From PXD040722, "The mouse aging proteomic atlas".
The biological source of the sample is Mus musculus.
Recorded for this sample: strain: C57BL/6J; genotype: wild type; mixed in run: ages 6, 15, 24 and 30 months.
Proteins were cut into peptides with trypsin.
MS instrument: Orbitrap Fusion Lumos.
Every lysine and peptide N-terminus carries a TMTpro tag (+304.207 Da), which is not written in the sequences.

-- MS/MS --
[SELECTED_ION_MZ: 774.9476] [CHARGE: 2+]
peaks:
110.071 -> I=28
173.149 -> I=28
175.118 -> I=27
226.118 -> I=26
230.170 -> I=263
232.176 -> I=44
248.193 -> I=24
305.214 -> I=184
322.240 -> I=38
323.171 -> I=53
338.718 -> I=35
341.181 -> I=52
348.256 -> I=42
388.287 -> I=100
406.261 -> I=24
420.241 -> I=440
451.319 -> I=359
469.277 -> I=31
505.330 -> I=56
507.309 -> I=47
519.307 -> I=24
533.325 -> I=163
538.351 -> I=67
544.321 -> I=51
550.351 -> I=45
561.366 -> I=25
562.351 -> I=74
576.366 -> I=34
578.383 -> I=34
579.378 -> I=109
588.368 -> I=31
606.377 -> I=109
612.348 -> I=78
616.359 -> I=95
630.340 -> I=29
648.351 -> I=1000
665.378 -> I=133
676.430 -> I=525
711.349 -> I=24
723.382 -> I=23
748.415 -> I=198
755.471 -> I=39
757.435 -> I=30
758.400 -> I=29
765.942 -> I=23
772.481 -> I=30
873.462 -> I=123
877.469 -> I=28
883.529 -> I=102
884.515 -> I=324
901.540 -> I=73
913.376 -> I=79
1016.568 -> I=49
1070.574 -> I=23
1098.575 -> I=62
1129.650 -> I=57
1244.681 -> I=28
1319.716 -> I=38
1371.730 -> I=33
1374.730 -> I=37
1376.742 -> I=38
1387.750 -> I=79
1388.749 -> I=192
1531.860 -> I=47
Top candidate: DLDQPPQK
Probability: 99%
Modified residues: only the fixed ones; Monoisotopic mass: 1547.8805 Da; Cleavages seen: 6 of 7; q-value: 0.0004; Protein: DENN domain-containing protein 3 (Dennd3, A2RT67); Taxon: Mus musculus; Neutral mass: 1547.881 Da; Order not fixed by the main ion series: Q4-P5
Ion assignments: 451.319 [y1], 579.378 [y2], 676.430 [y3], 901.540 [y5], 1016.568 [y6], 1129.650 [y7], 420.241 [b1], 533.325 [b2], 648.351 [b3], 873.462 [b5], 1098.575 [b7], 561.366 [y2-H2O], 562.351 [y2-NH3], 755.471 [y4-H2O], 884.515 [y5-NH3], 630.340 [b3-H2O], 758.400 [b4-H2O], 505.330 [a2], 1070.574 [a7], 765.942 [parent-H2O++], 226.118 [internal QP], 323.171 [internal QPP], 305.214 [tag ion]